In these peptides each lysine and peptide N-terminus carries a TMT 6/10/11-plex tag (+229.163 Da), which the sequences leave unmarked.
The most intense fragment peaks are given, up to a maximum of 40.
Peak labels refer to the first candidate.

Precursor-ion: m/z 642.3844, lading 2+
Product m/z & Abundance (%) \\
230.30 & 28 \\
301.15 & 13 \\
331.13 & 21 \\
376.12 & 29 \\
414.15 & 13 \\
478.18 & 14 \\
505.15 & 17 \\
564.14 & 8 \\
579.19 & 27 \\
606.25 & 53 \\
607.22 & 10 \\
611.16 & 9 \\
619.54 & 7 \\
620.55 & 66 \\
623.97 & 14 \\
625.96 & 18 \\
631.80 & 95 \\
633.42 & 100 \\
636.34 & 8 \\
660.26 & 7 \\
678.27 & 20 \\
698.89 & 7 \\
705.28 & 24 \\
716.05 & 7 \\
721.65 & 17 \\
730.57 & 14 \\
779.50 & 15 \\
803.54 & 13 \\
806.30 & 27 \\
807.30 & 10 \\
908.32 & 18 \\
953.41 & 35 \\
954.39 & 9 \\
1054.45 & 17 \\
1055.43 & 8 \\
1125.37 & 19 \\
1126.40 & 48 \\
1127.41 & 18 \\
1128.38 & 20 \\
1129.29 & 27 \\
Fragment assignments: 376.12: y1 +K, 505.15: y2 +E, 606.25: y3 +T, 705.28: y4 +V, 806.30: y5 +T, 953.41: y6 +F, 331.13: b1 +T, 478.18: b2 +F, 579.19: b3 +T, 678.27: b4 +V, 908.32: b6 +TE, 660.26: b4-18, 633.42: precursor-18^2, 607.22: y3 13C, 807.30: y5 13C, 954.39: y6 13C
Ranked matches:
1) TFTVTEK (0.99)
Mass error: +0.3 ppm | Explained intensity: 45% | Source protein: Immunoglobulin G-binding protein G (spg, P06654) | Protein positions: 277-283 | Species: Streptococcus sp. | Measured neutral mass: 1282.754 Da | Stretches of unproven order: none

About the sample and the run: Sample organism: Homo sapiens. The sample: strain: WM3918; material: melanoma cells; genotype: CRKL overexpression; extract: anti-V5 immunoprecipitation; multiplexed groups: V5-tagged CRKL bait (6 replicates) and untagged CRKL control (5 replicates). The digesting enzyme was trypsin. Spectra were acquired by CID fragmentation; the instrument was Orbitrap Fusion Lumos. Fragments were measured at unit resolution, so match them within 0.5 m/z.